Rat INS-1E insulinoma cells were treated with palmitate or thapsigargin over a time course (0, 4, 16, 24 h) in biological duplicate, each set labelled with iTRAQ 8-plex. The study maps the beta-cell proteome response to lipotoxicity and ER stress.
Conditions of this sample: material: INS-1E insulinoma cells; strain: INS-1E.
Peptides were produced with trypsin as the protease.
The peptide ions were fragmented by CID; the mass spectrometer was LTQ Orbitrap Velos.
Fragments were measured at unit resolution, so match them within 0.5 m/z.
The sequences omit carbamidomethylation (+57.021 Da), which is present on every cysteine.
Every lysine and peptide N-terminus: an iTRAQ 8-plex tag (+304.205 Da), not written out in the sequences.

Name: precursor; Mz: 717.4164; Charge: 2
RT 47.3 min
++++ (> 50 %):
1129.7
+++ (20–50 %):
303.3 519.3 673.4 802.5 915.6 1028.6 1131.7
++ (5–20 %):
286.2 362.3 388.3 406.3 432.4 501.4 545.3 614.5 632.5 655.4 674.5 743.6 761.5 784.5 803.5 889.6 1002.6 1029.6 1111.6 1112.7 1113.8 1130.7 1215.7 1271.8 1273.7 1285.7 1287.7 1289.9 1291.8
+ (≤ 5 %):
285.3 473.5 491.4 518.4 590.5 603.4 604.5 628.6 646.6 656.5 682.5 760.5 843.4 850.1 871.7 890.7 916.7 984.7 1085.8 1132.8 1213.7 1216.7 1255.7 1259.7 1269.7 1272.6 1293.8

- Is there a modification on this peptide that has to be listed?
  No, none.

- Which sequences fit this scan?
  - TLIEQIEQR, probability 99%

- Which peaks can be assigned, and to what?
  y2 at 303.3; y4 at 545.3; y5 at 673.4; y6 at 802.5; y7 at 915.6; y8 at 1028.6; b1 at 406.3; b2 at 519.3; b3 at 632.5; b4 at 761.5; b5 at 889.6; b6 at 1002.6; b7 at 1131.7; b8 at 1259.7; y2-H2O at 285.3; y2-NH3 at 286.2; y5-H2O at 655.4; y6-H2O at 784.5; b2-H2O at 501.4; b3-H2O at 614.5; b4-H2O at 743.6; b5-H2O at 871.7; b6-H2O at 984.7; b7-H2O at 1113.8; a2 at 491.4; a3 at 604.5; y5 M+1 at 674.5; y6 M+1 at 803.5; b5 M+1 at 890.7; y7 M+1 at 916.7; y8 M+1 at 1029.6; b7 M+1 at 1132.8